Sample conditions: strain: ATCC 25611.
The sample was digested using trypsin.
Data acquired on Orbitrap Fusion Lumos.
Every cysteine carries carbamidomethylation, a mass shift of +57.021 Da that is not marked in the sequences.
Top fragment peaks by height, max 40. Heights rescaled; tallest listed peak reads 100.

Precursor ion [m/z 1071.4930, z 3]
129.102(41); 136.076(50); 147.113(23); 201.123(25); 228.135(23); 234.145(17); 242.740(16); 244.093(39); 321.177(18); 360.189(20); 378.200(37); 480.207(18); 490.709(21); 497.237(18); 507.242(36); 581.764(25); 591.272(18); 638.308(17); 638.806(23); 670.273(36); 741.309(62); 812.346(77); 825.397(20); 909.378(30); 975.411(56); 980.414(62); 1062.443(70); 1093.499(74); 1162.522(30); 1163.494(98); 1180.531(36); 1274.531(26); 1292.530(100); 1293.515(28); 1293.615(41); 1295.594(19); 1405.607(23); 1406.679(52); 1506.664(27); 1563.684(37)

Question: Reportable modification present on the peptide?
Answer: Yes, namely dioxidation on M25.

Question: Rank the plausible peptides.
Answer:
1. KGSSPECYAISLLNEGTIETSYAAM(+31.99)EGSSK	90%

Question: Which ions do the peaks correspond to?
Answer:
| m/z | ion |
|---|---|
| 129.102 | y1-H2O |
| 136.076 | imm Y |
| 147.113 | y1 |
| 201.123 | int(IS) |
| 228.135 | int(LN) |
| 234.145 | y2 |
| 244.093 | int(NE) |
| 321.177 | y3 |
| 360.189 | b4 |
| 378.200 | y4 |
| 490.709 | b9(2+) |
| 507.242 | y5 |
| 581.764 | b11-H2O(2+) |
| 638.308 | b12-H2O(2+) |
| 638.806 | b12-H2O(2+)+i |
| 670.273 | y6 |
| 741.309 | y7 |
| 812.346 | y8 |
| 825.397 | b15(2+) |
| 909.378 | b8 |
| 975.411 | y9 |
| 980.414 | b9 |
| 1062.443 | y10 |
| 1093.499 | b10 |
| 1162.522 | b11-H2O |
| 1163.494 | y11 |
| 1180.531 | b11 |
| 1274.531 | y12-H2O |
| 1292.530 | y12 |
| 1293.615 | b12 |
| 1405.607 | y13 |
| 1506.664 | y14 |
| 1563.684 | y15 |

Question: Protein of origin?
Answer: CARDB domain-containing protein (PIOMA14_I_1237, A0A0S3UJS1), residues 176 to 205 (other genes whose proteins hold it: 2).